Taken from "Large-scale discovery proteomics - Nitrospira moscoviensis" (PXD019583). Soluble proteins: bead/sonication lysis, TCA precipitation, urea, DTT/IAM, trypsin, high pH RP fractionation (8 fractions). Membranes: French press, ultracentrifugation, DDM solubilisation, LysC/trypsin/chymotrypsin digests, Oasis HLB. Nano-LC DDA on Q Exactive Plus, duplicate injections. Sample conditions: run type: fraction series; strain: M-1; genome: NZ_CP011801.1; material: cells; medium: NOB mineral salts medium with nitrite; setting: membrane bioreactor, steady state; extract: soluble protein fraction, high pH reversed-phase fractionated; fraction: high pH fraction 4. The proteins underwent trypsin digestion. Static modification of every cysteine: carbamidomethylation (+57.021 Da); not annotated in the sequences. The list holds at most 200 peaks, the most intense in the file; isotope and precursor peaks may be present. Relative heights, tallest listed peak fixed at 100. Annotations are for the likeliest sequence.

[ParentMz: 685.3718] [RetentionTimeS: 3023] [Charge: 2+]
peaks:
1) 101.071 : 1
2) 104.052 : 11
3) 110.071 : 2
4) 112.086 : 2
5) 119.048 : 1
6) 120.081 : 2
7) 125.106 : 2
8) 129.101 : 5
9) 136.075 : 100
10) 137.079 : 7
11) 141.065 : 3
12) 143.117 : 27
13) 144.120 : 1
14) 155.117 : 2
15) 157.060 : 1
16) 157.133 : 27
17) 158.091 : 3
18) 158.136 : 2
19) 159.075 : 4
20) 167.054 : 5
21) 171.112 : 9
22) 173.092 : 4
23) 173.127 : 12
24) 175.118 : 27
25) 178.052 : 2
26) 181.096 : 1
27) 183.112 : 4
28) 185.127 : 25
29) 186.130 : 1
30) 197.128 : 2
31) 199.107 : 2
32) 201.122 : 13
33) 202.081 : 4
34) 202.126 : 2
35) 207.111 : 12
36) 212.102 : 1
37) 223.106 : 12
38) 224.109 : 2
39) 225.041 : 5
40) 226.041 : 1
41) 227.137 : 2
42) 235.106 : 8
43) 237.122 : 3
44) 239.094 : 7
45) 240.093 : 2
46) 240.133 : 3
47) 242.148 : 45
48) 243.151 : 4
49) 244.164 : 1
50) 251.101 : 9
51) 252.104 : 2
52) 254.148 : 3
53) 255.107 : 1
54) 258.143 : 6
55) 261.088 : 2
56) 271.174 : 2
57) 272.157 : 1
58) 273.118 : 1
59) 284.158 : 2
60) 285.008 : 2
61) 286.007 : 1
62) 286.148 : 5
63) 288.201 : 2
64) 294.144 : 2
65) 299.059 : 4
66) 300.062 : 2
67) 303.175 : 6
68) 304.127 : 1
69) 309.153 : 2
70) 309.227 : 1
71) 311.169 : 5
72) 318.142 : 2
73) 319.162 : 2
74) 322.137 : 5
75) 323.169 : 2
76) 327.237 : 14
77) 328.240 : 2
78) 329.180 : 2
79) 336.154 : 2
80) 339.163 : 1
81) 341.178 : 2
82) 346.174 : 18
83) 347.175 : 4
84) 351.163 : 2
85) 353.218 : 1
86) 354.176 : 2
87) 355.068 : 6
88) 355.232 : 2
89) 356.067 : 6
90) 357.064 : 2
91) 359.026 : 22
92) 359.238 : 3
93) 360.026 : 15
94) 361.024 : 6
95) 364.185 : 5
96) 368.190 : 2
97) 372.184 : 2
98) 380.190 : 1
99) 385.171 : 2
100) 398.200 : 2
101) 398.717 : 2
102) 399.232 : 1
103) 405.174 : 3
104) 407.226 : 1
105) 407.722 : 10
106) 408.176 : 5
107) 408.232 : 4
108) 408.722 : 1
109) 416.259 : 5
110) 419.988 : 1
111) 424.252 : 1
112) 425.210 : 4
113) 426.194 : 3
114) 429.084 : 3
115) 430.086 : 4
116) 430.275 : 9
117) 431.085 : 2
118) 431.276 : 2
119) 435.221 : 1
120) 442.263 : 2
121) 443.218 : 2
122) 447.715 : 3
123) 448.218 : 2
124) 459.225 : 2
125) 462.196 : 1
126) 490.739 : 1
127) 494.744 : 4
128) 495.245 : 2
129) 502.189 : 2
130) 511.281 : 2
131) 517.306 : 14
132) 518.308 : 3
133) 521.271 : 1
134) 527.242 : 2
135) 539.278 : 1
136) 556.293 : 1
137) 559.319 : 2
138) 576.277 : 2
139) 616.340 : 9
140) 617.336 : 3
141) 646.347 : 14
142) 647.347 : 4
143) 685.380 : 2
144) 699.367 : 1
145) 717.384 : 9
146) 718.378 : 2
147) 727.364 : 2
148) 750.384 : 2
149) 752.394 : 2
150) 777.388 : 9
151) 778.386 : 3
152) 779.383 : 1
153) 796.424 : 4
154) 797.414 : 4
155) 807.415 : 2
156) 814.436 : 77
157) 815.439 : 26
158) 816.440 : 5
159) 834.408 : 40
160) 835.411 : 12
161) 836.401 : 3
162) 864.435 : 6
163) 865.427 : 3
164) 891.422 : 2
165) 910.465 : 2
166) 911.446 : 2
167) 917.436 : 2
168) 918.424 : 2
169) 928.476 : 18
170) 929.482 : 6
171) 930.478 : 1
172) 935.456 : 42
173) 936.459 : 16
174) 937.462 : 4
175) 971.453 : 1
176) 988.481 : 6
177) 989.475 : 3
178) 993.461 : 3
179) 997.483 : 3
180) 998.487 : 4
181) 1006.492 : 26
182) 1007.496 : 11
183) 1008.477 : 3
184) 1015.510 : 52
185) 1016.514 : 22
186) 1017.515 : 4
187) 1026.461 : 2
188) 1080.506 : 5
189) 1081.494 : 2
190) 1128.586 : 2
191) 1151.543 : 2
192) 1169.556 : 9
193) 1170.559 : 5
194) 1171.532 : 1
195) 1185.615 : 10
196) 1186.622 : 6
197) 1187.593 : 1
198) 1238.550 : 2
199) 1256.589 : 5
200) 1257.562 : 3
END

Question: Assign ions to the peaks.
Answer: 175.118 y1+ | 288.201 y2+ | 359.238 y3+ | 430.275 y4+ | 559.319 y5+ | 616.340 y6+ | 717.384 y7+ | 814.436 y8+ | 407.722 y8++ | 928.476 y9+ | 1015.510 y10+ | 1128.586 y11+ | 1185.615 y12+ | 185.127 b2+ | 242.148 b3+ | 355.232 b4+ | 442.263 b5+ | 158.091 y1-NH3+ | 271.174 y2-NH3+ | 699.367 y7-H2O+ | 796.424 y8-H2O+ | 797.414 y8-NH3+ | 398.717 y8-H2O++ | 910.465 y9-H2O+ | 911.446 y9-NH3+ | 998.487 y10-NH3+ | 556.293 y11-NH3++ | 424.252 b5-H2O+ | 539.278 b6-NH3+ | 157.133 a2+ | 327.237 a4+ | 240.133 int(GIS-H2O) | 258.143 int(GIS) | 372.184 int(GISN) | 385.171 int(PTGE) | 527.242 int(PTGEAA) | 112.086 immonium R-NH3 | 158.136 a2+ M+1 | 186.130 b2+ M+1 | 243.151 b3+ M+1 | 328.240 a4+ M+1 | 431.276 y4+ M+1 | 815.439 y8+ M+1 | 816.440 y8+ M+2 | 929.482 y9+ M+1 | 930.478 y9+ M+2 | 1016.514 y10+ M+1 | 1017.515 y10+ M+2 | 1186.622 y12+ M+1

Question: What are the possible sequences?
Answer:
* ALGISNPTGEAALR (prob. 0.99)
Looks chimeric with: LSYATGMETIQR (2+, m/z 685.34): 201.122 b2+ | 303.175 y2+ | 364.185 b3+ | 416.259 y3+ | 435.221 b4+ | 517.306 y4+ | 646.347 y5+ | 777.388 y6+ | 834.408 y7+ | 935.456 y8+ | 1006.492 y9+ | 1169.556 y10+ | 1256.589 y11+